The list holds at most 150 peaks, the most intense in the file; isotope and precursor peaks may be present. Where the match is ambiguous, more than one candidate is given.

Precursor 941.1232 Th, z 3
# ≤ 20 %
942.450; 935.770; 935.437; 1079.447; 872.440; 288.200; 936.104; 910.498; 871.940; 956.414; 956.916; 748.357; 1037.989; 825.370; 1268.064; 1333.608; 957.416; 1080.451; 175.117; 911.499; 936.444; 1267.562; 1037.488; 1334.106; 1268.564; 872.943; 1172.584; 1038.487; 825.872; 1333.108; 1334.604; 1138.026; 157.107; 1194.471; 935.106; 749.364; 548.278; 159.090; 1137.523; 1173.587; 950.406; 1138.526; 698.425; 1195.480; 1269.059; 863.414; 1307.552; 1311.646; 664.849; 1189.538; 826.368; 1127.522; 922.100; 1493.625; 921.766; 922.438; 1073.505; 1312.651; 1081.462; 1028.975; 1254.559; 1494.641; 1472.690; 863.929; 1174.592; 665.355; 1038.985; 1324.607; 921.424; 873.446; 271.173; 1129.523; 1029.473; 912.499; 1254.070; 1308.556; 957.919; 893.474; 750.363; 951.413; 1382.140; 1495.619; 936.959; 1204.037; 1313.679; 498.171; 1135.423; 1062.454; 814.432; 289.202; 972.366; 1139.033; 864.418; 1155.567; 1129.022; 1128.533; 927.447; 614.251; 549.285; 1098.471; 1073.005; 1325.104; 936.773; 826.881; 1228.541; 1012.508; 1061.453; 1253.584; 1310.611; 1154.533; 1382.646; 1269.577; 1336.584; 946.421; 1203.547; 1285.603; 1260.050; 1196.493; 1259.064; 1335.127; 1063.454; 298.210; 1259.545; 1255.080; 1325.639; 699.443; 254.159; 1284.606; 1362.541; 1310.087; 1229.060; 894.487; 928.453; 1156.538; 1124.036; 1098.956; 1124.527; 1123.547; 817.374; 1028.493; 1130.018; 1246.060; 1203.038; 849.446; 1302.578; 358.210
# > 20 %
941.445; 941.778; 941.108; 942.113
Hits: {"RPLFLAPDFDRWLDESDAEMELR": "99%"}
Molecular formula: C126H189N33O39S | Bond coverage: 17 of 22 | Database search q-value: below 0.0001 | Source protein: Very-long-chain (3R)-3-hydroxyacyl-CoA dehydratase 3 (HACD3, Q9P035) | Order not fixed by the main ion series: L3-F4, L5-A6, P7-D8, F9-D10, S16-D17
Labelled peaks:
* 175.117 = y1
* 288.200 = y2
* 548.278 = y4
* 748.357 = y6
* 950.406 = y8
* 1079.447 = y9
* 1194.471 = y10
* 1307.552 = y11
* 1493.625 = y12
* 825.370 = y13++
* 956.414 = y15++
* 1062.454 = y17++
* 1154.533 = y19++
* 1284.606 = y21++
* 1333.108 = y22++
* 254.159 = b2
* 698.425 = b6
* 910.498 = b8
* 1172.584 = b10
* 664.849 = b11++
* 814.432 = b13++
* 871.940 = b14++
* 1037.488 = b17++
* 1073.005 = b18++
* 1137.523 = b19++
* 1203.038 = b20++
* 1267.562 = b21++
* 157.107 = y1-H2O
* 271.173 = y2-NH3
* 1061.453 = y9-H2O
* 1324.607 = y22-NH3++
* 893.474 = b8-NH3
* 1155.567 = b10-NH3
* 1311.646 = b11-NH3
* 863.414 = b14-NH3++
* 927.447 = b15-H2O++
* 1028.493 = b17-H2O++
* 1028.975 = b17-NH3++
* 1259.064 = b21-NH3++
* 935.106 = parent-H2O+++
* 935.437 = parent-NH3+++
* 941.108 = parent+++
* 358.210 = PLF internal
* 159.090 = immonium W
* 289.202 = y2 isotope
* 549.285 = y4 isotope
* 665.355 = b11++ isotope
* 749.364 = y6 isotope
* 750.363 = y6 2nd isotope
* 825.872 = y13++ isotope
* 826.368 = y13++ 2nd isotope
* 872.440 = b14++ isotope
* 872.943 = b14++ 2nd isotope
* 873.446 = b14++ 3rd isotope
* 911.499 = b8 isotope
* 912.499 = b8 2nd isotope
* 935.770 = parent-NH3+++ isotope
* 936.104 = parent-NH3+++ 2nd isotope
* 936.444 = parent-NH3+++ 3rd isotope
* 941.445 = parent+++ isotope
* 941.778 = parent+++ 2nd isotope
* 942.113 = parent+++ 3rd isotope
* 951.413 = y8 isotope
* 956.916 = y15++ isotope
* 957.416 = y15++ 2nd isotope
* 957.919 = y15++ 3rd isotope
* 1029.473 = b17-NH3++ isotope
* 1037.989 = b17++ isotope
* 1038.487 = b17++ 2nd isotope
* 1038.985 = b17++ 3rd isotope
* 1073.505 = b18++ isotope
* 1080.451 = y9 isotope
* 1081.462 = y9 2nd isotope
* 1138.026 = b19++ isotope
* 1138.526 = b19++ 2nd isotope
* 1139.033 = b19++ 3rd isotope
* 1173.587 = b10 isotope
* 1174.592 = b10 2nd isotope
* 1195.480 = y10 isotope
* 1196.493 = y10 2nd isotope
* 1203.547 = b20++ isotope
* 1268.064 = b21++ isotope
* 1268.564 = b21++ 2nd isotope
* 1269.059 = b21++ 3rd isotope
* 1308.556 = y11 isotope
* 1312.651 = b11-NH3 isotope
* 1325.104 = y22-NH3++ isotope
* 1333.608 = y22++ isotope
* 1334.106 = y22++ 2nd isotope
* 1334.604 = y22++ 3rd isotope
Apparently also in the isolation window: HC(cam)AEPFTEYWTC(cam)IDYTGQQLFR, 3+, precursor 941.41. Ions: b4 498.171, y7 849.446, b8 972.366, y8 1012.508

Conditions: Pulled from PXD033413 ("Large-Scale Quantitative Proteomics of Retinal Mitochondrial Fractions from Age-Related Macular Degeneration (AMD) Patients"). Species: Homo sapiens. Recorded for this sample: material: retinal pigment epithelium, organelle-enriched fraction; clinical group: no AMD (Minnesota Grading System stage 1). The digestion used trypsin. The instrument in this experiment was Orbitrap Fusion Lumos.